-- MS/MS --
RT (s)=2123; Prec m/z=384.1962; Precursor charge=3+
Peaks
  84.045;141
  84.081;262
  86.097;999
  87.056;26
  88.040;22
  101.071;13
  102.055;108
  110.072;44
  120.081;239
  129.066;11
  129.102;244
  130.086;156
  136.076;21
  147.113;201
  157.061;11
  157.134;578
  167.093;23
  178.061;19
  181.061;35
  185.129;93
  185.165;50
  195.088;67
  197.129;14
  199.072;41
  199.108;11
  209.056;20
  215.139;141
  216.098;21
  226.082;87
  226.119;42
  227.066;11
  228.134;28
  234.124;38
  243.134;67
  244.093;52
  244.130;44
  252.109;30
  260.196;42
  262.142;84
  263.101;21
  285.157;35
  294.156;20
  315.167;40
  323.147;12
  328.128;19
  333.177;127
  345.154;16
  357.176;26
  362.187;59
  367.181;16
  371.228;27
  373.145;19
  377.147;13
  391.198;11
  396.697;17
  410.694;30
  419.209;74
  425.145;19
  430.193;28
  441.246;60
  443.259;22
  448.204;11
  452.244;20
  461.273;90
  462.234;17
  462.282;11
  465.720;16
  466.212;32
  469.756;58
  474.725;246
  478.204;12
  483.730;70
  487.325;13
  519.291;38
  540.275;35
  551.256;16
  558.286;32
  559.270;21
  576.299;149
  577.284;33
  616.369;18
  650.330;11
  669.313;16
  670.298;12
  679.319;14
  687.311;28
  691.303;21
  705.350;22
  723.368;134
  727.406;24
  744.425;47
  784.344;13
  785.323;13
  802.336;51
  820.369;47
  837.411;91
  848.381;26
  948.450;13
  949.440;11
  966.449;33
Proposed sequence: ALENFDKADK
Conf.: 99%
Mods: none | Monoisotopic mass: 1149.5666 Da | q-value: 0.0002 | Protein match: TPR domain protein (PBR_1107, D8E017) | Residues: 174-183 | Residues the ladder does not order: none
Ions assigned: 84.045 is E-18 immonium, 84.081 is K-17 immonium, 86.097 is L/I immonium, 87.056 is N immonium, 88.040 is D immonium, 102.055 is E immonium, 120.081 is F immonium, 129.102 is y1-18, 130.086 is y1-17, 147.113 is y1, 157.134 is a2, 167.093 is y3^2, 185.129 is b2, 215.139 is internal-LE-28, 216.098 is internal-EN-28, 226.082 is internal-EN-18, 243.134 is internal-LE, 244.093 is internal-EN, 244.130 is y2-18, 262.142 is y2, 263.101 is internal-FD, 315.167 is y3-18, 333.177 is y3, 357.176 is internal-LEN, 362.187 is y6^2, 377.147 is internal-NFD, 391.198 is internal-FDK, 410.694 is y7-17^2, 419.209 is y7^2, 430.193 is internal-DKAD, 443.259 is y4-18, 461.273 is y4, 462.234 is internal-FDKA, 474.725 is y8-18^2, 483.730 is y8^2, 540.275 is y9^2, 558.286 is y5-18, 559.270 is y5-17, 576.299 is y5, 723.368 is y6, 837.411 is y7, 948.450 is y8-18, 966.449 is y8

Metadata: Sample source (organism): Segatella baroniae B14. Sample details: strain: B14; material: cells; medium: M2-B. The peptides come from proteins digested with trypsin. The fragmentation method was HCD, and the measurements were made on Q Exactive HF.